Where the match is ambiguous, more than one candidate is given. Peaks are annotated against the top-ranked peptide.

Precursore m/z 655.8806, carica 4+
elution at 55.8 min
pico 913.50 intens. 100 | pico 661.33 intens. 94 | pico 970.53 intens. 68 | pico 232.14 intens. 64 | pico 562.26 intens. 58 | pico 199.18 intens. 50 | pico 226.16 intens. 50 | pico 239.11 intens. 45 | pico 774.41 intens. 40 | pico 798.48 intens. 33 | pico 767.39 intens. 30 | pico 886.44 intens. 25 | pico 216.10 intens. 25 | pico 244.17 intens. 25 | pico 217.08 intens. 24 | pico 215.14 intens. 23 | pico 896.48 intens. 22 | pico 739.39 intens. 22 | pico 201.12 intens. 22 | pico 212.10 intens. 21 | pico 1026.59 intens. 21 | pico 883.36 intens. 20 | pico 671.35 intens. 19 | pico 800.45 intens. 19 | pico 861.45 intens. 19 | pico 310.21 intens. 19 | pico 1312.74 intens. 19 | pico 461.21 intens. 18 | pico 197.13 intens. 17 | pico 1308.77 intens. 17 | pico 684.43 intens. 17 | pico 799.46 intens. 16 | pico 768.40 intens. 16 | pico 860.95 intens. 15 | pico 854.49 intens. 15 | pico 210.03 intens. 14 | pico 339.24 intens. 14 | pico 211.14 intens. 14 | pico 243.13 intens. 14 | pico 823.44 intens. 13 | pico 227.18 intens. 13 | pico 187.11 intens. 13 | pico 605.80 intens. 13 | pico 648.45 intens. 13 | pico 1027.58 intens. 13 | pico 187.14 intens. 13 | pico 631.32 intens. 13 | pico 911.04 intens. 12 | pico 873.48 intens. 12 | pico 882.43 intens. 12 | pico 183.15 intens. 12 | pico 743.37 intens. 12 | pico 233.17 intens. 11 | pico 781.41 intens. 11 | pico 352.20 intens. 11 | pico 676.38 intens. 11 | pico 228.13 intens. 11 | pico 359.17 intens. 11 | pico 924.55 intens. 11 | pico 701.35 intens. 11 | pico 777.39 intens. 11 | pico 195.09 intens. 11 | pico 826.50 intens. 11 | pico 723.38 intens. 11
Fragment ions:
232.14,y2 +GR
461.21,y4 +ND
562.26,y5 +T
661.33,y6 +V
774.41,y7 +I
873.48,y8 +V
970.53,y9 +P
1308.77,y12 +PKL
854.49,y16^2+
911.04,y17^2+ +L
201.12,b2 +IS
800.45,b7
1312.74,b12
310.21,int. LPV
339.24,int. PKL
648.45,int. PKLPVI
Candidates, best first:
1. ISQTELKLGTLQPKLPVIVTNDGR (confidence 90%)
PTMs: none
Chemical formula: C116H202N32O36
Theoretical neutral mass: 2619.4960 Da
Precursor error: -1.0 ppm
Neutral mass: 2619.493 Da
Order taken from the database: I1-S2, Q3-K7, G9-Q12, P13-L15, N21-D22, G23-R24

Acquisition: Peptides were generated by digestion with trypsin. The spectra come from Q Exactive HF, and fragmentation was by HCD.